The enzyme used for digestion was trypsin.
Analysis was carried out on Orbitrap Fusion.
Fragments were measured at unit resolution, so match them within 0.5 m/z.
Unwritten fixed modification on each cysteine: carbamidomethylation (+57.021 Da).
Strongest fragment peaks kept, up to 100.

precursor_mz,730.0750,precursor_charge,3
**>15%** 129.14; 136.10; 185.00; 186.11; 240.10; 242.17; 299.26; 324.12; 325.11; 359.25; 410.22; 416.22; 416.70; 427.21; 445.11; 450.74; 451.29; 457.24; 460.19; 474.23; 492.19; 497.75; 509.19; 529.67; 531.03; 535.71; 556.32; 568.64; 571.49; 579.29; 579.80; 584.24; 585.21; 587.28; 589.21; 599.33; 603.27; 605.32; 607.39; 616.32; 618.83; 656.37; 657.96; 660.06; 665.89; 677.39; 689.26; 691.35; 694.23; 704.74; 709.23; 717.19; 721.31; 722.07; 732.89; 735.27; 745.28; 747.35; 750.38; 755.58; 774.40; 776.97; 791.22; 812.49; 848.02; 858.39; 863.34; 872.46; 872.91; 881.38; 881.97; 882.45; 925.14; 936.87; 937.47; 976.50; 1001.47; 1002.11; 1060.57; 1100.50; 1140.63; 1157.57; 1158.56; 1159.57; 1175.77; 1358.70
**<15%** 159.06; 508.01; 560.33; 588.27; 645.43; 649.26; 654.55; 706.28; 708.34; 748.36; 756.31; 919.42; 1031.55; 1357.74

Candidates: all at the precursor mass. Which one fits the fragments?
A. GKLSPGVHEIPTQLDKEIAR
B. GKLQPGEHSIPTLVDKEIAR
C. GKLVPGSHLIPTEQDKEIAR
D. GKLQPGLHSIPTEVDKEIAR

D
Tally of matched b and y ions: 6 for A, 10 for B, 6 for C and 18 for D.

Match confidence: 99%
Matched peaks: 299.26 [b3] | 359.25 [y3] | 410.22 [b4-NH3] | 416.22 [b8++ or y7++] | 427.21 [b4] | 579.29 [y10++] | 599.33 [y5-NH3] | 616.32 [y5] | 677.39 [b7-NH3] | 812.49 [y7-H2O] | 881.97 [y16++] | 1002.11 [y18++] | 1031.55 [b10] | 1060.57 [y9] | 1157.57 [y10] | 1158.56 [y10 M+1] | 1357.74 [y12] | 1358.70 [b13]